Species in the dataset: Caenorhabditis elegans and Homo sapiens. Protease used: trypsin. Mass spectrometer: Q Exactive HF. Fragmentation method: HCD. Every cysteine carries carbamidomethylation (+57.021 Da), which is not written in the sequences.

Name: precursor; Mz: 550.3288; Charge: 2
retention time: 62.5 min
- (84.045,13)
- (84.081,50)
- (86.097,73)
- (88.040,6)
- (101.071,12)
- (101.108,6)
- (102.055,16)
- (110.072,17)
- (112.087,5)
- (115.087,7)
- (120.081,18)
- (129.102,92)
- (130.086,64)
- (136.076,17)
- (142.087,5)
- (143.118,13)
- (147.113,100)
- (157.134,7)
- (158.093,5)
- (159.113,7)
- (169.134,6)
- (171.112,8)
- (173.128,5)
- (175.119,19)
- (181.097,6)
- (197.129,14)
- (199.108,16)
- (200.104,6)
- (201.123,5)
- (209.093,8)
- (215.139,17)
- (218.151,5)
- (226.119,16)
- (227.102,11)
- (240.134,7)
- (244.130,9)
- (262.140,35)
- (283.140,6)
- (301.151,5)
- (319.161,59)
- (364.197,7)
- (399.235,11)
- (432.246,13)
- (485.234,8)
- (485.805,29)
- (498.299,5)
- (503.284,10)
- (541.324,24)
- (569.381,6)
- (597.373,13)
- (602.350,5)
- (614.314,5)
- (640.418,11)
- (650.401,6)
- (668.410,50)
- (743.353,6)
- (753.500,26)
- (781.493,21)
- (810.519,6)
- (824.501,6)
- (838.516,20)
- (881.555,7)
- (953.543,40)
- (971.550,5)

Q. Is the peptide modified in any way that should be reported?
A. None to report.

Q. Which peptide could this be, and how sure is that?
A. EIRVVAIGDK 99%

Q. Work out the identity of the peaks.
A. y1 (147.113), y2 (262.140), y3 (319.161), y4 (432.246), y5 (503.284), y6 (602.350), y9++ (485.805), b3 (399.235), b4 (498.299), b5 (597.373), b6 (668.410), b7 (781.493), b8 (838.516), b9 (953.543), y1-H2O (129.102), y1-NH3 (130.086), y2-H2O (244.130), y3-H2O (301.151), b6-H2O (650.401), a1 (102.055), a2 (215.139), a5 (569.381), a6 (640.418), a7 (753.500), a8 (810.519), prec-H2O++ (541.324), VA-CO internal (143.118), VA internal (171.112), imm. E-H2O (84.045), imm. K-NH3 (84.081), imm. L/I (86.097), imm. D (88.040), imm. K (101.108), imm. R-NH3 (112.087)